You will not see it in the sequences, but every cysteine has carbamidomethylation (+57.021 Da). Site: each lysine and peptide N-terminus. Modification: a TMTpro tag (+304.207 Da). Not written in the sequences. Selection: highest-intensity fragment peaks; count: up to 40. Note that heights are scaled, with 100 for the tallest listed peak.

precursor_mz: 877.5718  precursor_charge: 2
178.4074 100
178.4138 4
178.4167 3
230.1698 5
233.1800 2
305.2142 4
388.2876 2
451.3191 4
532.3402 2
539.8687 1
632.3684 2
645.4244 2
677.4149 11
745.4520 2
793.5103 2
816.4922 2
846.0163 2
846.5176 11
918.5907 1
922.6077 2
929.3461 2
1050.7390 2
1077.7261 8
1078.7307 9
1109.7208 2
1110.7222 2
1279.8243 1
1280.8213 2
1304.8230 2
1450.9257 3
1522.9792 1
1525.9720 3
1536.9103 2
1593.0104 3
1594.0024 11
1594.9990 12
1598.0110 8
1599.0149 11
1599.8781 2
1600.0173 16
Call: GLGLKPEK (0.90)
Monoisotopic mass: 1753.1283 Da
Precursor error: +0.4 ppm
Share of listed intensity explained: 17%
Bonds covered: 5 of 7
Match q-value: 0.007
Precursor neutral mass: 1753.129 Da
Explained peaks: {"cleaved tag": 305.21, "y1": 451.32, "b3": 532.34, "b4": 645.42, "y3": 677.41, "b5": 1077.73, "b5+i": 1078.73, "y4": 1109.72, "y4+i": 1110.72, "y6": 1279.82}
Looks chimeric with: AQGAIAM(ox)ASIAK, charge 2, m/z 878.52; its peaks: b4 632.37, b5 745.45, y5 793.51, b6 816.49

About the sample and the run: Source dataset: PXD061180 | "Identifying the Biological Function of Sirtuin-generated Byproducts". In terms of species, the sample is from Homo sapiens. Conditions of this sample: strain: HCT116; material: cell lysate; extract: soluble fraction after 48-58 °C heat gradient; multiplexed treatments: water control, O-acetyl-ADP-ribose, ADP-ribose, nicotinamide, NAD, AMP (1 mM each). Digestion of the proteins employed trypsin. Acquisition: HCD on Orbitrap Fusion Lumos.